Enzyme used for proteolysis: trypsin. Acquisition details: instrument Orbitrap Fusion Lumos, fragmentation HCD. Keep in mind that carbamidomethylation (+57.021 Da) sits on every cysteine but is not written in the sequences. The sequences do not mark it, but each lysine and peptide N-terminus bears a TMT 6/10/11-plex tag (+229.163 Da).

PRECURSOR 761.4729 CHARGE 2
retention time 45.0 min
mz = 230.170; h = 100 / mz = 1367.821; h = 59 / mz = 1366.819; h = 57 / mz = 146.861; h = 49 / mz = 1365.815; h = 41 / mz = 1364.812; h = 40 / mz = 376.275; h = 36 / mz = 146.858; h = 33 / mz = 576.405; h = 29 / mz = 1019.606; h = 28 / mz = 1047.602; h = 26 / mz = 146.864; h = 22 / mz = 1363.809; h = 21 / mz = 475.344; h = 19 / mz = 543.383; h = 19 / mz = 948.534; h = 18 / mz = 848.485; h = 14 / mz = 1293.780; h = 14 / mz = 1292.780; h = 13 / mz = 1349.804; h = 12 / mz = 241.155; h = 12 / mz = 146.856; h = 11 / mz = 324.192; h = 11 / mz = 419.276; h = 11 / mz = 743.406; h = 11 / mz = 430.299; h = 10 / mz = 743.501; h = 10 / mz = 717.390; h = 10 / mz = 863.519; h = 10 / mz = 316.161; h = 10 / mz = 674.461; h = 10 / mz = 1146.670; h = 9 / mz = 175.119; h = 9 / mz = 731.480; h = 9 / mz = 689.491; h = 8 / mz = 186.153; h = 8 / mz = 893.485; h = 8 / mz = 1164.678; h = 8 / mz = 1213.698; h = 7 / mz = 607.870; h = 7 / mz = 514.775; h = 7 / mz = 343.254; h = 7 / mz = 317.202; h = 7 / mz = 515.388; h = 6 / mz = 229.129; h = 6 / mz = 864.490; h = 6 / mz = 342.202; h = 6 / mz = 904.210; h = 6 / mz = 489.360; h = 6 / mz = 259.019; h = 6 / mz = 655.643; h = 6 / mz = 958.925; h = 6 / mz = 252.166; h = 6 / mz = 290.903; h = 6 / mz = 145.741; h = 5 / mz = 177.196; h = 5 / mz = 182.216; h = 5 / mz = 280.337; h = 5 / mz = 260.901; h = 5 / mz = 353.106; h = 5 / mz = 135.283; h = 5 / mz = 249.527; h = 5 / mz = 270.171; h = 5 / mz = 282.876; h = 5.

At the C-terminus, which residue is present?
The residue is lysine (K).

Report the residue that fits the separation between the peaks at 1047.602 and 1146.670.
Between the peaks lies a gap of 99.068, matching valine (V), for which the residue mass is 99.068.

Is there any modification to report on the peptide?
No, there is none to report.

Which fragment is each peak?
{"y1 +K": 376.28, "y2 +V": 475.34, "y6": 848.49, "b1 +S": 317.20, "b2 +K": 674.46, "b3 +G": 731.48, "b5 +CG": 948.53, "b6 +V": 1047.60, "b7 +V": 1146.67, "a6": 1019.61, "cleaved tag": 230.17}

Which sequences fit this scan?
SKGCGVVK
Probability: 99%
Also possible: n/a

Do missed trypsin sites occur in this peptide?
Uncut after K2; total 1.